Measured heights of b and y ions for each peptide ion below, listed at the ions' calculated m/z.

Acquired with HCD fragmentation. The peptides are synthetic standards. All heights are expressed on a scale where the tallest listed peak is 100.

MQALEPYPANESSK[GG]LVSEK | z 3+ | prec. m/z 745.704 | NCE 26
147.113 / 4.0 <y1>
260.106 / 37.0 <b2>
276.155 / 2.0 <y2>
331.143 / 29.0 <b3>
363.187 / 17.0 <y3>
444.228 / 9.0 <b4>
462.256 / 7.0 <y4>
573.270 / 13.0 <b5>
575.340 / 4.0 <y5>
617.817 / 5.0 <y10^2+>
670.323 / 2.0 <b6>
701.862 / 73.0 <y12^2+>
783.394 / 10.0 <y13^2+>
817.478 / 3.0 <y6>
831.920 / 100.0 <y14^2+>
833.386 / 8.0 <b7>
887.427 / 18.0 <b15^2+>
896.442 / 19.0 <y15^2+>
904.510 / 6.0 <y7>
952.984 / 11.0 <y16^2+>
988.502 / 30.0 <y17^2+>
991.542 / 11.0 <y8>
1052.531 / 3.0 <y18^2+>
1120.584 / 6.0 <y9>
1234.627 / 11.0 <y10>
1305.664 / 4.0 <y11>
1402.717 / 23.0 <y12>
1662.833 / 3.0 <y14>

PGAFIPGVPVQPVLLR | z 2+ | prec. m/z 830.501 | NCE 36
155.081 / 12.0 <b2>
175.119 / 3.0 <y1>
226.119 / 46.0 <b3>
373.187 / 47.0 <b4>
401.287 / 1.0 <y3>
486.271 / 6.0 <b5>
597.408 / 5.0 <y5>
725.467 / 2.0 <y6>
921.588 / 26.0 <y8>
1020.656 / 1.0 <y9>
1077.678 / 6.0 <y10>
1174.731 / 100.0 <y11>
1287.815 / 5.0 <y12>
1434.883 / 1.0 <y13>

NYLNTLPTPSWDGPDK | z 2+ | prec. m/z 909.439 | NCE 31
278.114 / 24.0 <b2>
391.198 / 28.0 <b3>
416.214 / 19.0 <y4>
505.241 / 3.0 <b4>
531.241 / 9.0 <y5>
550.256 / 2.0 <y10^2+>
606.288 / 9.0 <b5>
657.322 / 4.0 <y12^2+>
717.320 / 5.0 <y6>
719.372 / 4.0 <b6>
804.352 / 2.0 <y7>
901.405 / 36.0 <y8>
1002.453 / 6.0 <y9>
1099.505 / 100.0 <y10>
1212.589 / 13.0 <y11>
1313.637 / 7.0 <y12>
1427.680 / 8.0 <y13>

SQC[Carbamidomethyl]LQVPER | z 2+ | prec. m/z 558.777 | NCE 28
175.119 / 7.0 <y1>
216.098 / 52.0 <b2>
304.162 / 2.0 <y2>
376.129 / 27.0 <b3>
401.214 / 86.0 <y3>
451.232 / 13.0 <y7^2+>
489.213 / 7.0 <b4>
500.283 / 37.0 <y4>
515.261 / 2.0 <y8^2+>
617.271 / 7.0 <b5>
628.341 / 52.0 <y5>
716.340 / 9.0 <b6>
741.425 / 41.0 <y6>
901.456 / 100.0 <y7>

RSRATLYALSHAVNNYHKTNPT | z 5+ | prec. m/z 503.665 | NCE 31
120.066 / 18.0 <y1>
200.624 / 2.0 <b3^2+>
217.118 / 72.0 <y2>
331.161 / 2.0 <y3>
343.209 / 4.0 <b6^2+>
349.185 / 4.0 <y6^2+>
419.567 / 41.0 <b11^3+>
424.741 / 12.0 <b7^2+>
430.717 / 2.0 <y7^2+>
443.246 / 37.0 <b12^3+>
460.259 / 40.0 <b8^2+>
465.897 / 7.0 <y12^3+>
476.269 / 19.0 <b13^3+>
514.283 / 25.0 <b14^3+>
516.801 / 31.0 <b9^2+>
552.297 / 48.0 <b15^3+>
560.317 / 100.0 <b10^2+>
594.294 / 6.0 <y10^2+>
606.652 / 11.0 <b16^3+>
610.636 / 3.0 <y16^3+>
628.847 / 16.0 <b11^2+>
629.812 / 14.0 <y11^2+>
648.331 / 5.0 <y17^3+>
652.338 / 6.0 <b17^3+>
664.365 / 8.0 <b12^2+>
695.036 / 6.0 <b18^3+>
697.363 / 16.0 <y6>
698.342 / 8.0 <y12^2+>
728.719 / 5.0 <b19^3+>
741.858 / 4.0 <y13^2+>
827.942 / 2.0 <b15^2+>
860.426 / 2.0 <y7>
909.474 / 7.0 <b16^2+>

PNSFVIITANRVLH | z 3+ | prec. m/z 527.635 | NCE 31
156.077 / 100.0 <y1>
212.103 / 51.0 <b2>
269.161 / 14.0 <y2>
299.135 / 22.0 <b3>
355.209 / 4.0 <y6^2+>
368.229 / 2.0 <y3>
405.733 / 23.0 <y7^2+>
446.203 / 15.0 <b4>
462.275 / 26.0 <y8^2+>
518.817 / 33.0 <y9^2+>
524.330 / 4.0 <y4>
545.272 / 32.0 <b5>
568.351 / 25.0 <y10^2+>
607.338 / 7.0 <b11^2+>
638.373 / 18.0 <y5>
641.885 / 13.0 <y11^2+>
656.872 / 7.0 <b12^2+>
658.356 / 23.0 <b6>
685.401 / 29.0 <y12^2+>
709.410 / 29.0 <y6>
713.414 / 3.0 <b13^2+>
742.423 / 26.0 <y13^2+>
771.440 / 2.0 <b7>
810.458 / 75.0 <y7>
923.542 / 42.0 <y8>
1036.626 / 22.0 <y9>
1135.695 / 5.0 <y10>

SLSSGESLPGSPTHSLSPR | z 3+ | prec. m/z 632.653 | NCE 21
201.123 / 35.0 <b2>
288.155 / 10.0 <b3>
359.204 / 1.0 <y3>
375.187 / 2.0 <b4>
432.209 / 1.0 <b5>
447.743 / 3.0 <y8^2+>
491.259 / 2.0 <y9^2+>
519.770 / 2.0 <y10^2+>
561.251 / 8.0 <b6>
568.296 / 70.0 <y11^2+>
624.838 / 16.0 <y12^2+>
648.284 / 2.0 <b7>
668.354 / 28.0 <y13^2+>
732.876 / 10.0 <y14^2+>
761.386 / 30.0 <y15^2+>
804.902 / 28.0 <y16^2+>
848.418 / 100.0 <y17^2+>
894.479 / 3.0 <y8>
1135.585 / 7.0 <y11>

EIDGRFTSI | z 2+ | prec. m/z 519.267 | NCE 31
132.102 / 24.0 <y1>
219.134 / 22.0 <y2>
243.134 / 4.0 <b2>
571.283 / 2.0 <b5>
623.351 / 2.0 <y5>
680.373 / 25.0 <y6>
795.400 / 100.0 <y7>
819.400 / 5.0 <b7>
906.432 / 5.0 <b8>
908.484 / 3.0 <y8>

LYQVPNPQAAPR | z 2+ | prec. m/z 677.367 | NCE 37
175.119 / 4.0 <y1>
272.172 / 6.0 <y2>
277.155 / 15.0 <b2>
320.182 / 2.0 <y6^2+>
343.209 / 3.0 <y3>
405.213 / 18.0 <b3>
414.246 / 3.0 <y4>
542.305 / 1.0 <y5>
639.357 / 13.0 <y6>
753.400 / 3.0 <y7>
850.453 / 100.0 <y8>
949.521 / 14.0 <y9>
1077.580 / 7.0 <y10>